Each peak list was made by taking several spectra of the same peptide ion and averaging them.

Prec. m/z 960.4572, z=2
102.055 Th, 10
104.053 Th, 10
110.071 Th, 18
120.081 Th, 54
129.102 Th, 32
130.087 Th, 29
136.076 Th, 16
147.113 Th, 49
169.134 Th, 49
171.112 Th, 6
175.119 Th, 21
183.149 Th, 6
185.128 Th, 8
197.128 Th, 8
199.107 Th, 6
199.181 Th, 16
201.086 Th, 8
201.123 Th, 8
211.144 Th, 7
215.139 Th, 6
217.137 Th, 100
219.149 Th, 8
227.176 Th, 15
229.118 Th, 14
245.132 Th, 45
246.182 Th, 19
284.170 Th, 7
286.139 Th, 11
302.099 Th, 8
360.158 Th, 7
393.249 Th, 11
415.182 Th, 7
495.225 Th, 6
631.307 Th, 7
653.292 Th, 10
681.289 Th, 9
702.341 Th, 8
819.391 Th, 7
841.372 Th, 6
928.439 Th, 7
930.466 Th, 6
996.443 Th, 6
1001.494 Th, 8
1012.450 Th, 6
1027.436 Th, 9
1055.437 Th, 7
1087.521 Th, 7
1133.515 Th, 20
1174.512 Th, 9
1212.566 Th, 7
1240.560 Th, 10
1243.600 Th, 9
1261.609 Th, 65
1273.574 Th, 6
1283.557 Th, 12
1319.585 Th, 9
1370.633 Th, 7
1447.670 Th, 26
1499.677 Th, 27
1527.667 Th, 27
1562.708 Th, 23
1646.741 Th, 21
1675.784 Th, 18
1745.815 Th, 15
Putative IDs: {"IMLDGEPYAVEASEFVK, carrying a sodium ion in place of a proton (+21.982 Da) at an undetermined site": 0.99}
Source protein: Elongation factor P (efp, P0A6N4)
Fragment matches:
102.055 Th, 10 = Imm-E
104.053 Th, 10 = Imm-M
110.071 Th, 18 = unassigned
120.081 Th, 54 = Imm-F
129.102 Th, 32 = y1-18
130.087 Th, 29 = y1-17
136.076 Th, 16 = Imm-Y
147.113 Th, 49 = y1
169.134 Th, 49 = unassigned
171.112 Th, 6 = int AV
175.119 Th, 21 = unassigned
183.149 Th, 6 = unassigned
185.128 Th, 8 = unassigned
197.128 Th, 8 = unassigned
199.107 Th, 6 = unassigned
199.181 Th, 16 = unassigned
201.086 Th, 8 = unassigned
201.123 Th, 8 = int LD-28
211.144 Th, 7 = unassigned
215.139 Th, 6 = unassigned
217.137 Th, 100 = a2
219.149 Th, 8 = unassigned
227.176 Th, 15 = unassigned
229.118 Th, 14 = int LD
245.132 Th, 45 = b2
246.182 Th, 19 = y2
284.170 Th, 7 = unassigned
286.139 Th, 11 = int LDG
302.099 Th, 8 = int DGE
360.158 Th, 7 = int MLD
393.249 Th, 11 = y3
415.182 Th, 7 = int LDGE
495.225 Th, 6 = unassigned
631.307 Th, 7 = y11(2+)
653.292 Th, 10 = int PYAVE[Cation:Na]A
681.289 Th, 9 = unassigned
702.341 Th, 8 = unassigned
819.391 Th, 7 = unassigned
841.372 Th, 6 = unassigned
928.439 Th, 7 = unassigned
930.466 Th, 6 = unassigned
996.443 Th, 6 = unassigned
1001.494 Th, 8 = y9
1012.450 Th, 6 = unassigned
1027.436 Th, 9 = unassigned
1055.437 Th, 7 = unassigned
1087.521 Th, 7 = unassigned
1133.515 Th, 20 = unassigned
1174.512 Th, 9 = unassigned
1212.566 Th, 7 = a11
1240.560 Th, 10 = b11
1243.600 Th, 9 = y11-18
1261.609 Th, 65 = y11
1273.574 Th, 6 = unassigned
1283.557 Th, 12 = unassigned
1319.585 Th, 9 = unassigned
1370.633 Th, 7 = unassigned
1447.670 Th, 26 = y13
1499.677 Th, 27 = a14
1527.667 Th, 27 = b14
1562.708 Th, 23 = y14
1646.741 Th, 21 = unassigned
1675.784 Th, 18 = y15
1745.815 Th, 15 = unassigned

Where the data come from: The biological material was derived from Escherichia coli. Peptides were fragmented with HCD.